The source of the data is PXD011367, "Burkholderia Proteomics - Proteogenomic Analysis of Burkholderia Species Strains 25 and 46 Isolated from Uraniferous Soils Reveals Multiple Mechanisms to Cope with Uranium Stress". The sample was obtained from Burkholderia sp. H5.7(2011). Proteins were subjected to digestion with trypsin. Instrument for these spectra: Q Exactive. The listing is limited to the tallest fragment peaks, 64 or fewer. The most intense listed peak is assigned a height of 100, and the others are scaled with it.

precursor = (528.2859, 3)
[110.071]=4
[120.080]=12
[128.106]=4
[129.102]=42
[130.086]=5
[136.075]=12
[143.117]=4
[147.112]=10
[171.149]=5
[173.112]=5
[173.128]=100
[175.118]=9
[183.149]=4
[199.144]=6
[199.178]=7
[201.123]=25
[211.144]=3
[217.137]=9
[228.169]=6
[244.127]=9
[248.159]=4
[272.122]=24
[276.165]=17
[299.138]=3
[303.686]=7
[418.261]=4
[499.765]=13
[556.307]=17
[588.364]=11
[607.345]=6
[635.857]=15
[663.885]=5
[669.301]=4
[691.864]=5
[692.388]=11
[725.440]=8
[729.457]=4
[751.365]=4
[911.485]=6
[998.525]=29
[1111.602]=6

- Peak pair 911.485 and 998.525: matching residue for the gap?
  For a gap of 87.040, the match is serine (S), with residue mass 87.032.

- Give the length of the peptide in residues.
  Residue count: 16.

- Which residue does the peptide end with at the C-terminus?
  K, lysine.

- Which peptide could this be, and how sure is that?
  #1 SLDGVISGEHGIGITK (0.99)

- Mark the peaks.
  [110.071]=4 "H immonium"
[120.080]=12 "n/a"
[128.106]=4 "n/a"
[129.102]=42 "y1-H2O"
[130.086]=5 "y1-NH3"
[136.075]=12 "n/a"
[143.117]=4 "n/a"
[147.112]=10 "y1"
[171.149]=5 "n/a"
[173.112]=5 "n/a"
[173.128]=100 "a2"
[175.118]=9 "n/a"
[183.149]=4 "n/a"
[199.144]=6 "n/a"
[199.178]=7 "n/a"
[201.123]=25 "b2"
[211.144]=3 "n/a"
[217.137]=9 "n/a"
[228.169]=6 "n/a"
[244.127]=9 "n/a"
[248.159]=4 "y2"
[272.122]=24 "internal DGV"
[276.165]=17 "n/a"
[299.138]=3 "n/a"
[303.686]=7 "n/a"
[418.261]=4 "y4"
[499.765]=13 "y10 2+"
[556.307]=17 "y11 2+"
[588.364]=11 "y6"
[607.345]=6 "n/a"
[635.857]=15 "n/a"
[663.885]=5 "n/a"
[669.301]=4 "n/a"
[691.864]=5 "y14 2+"
[692.388]=11 "n/a"
[725.440]=8 "n/a"
[729.457]=4 "n/a"
[751.365]=4 "n/a"
[911.485]=6 "y9"
[998.525]=29 "y10"
[1111.602]=6 "y11"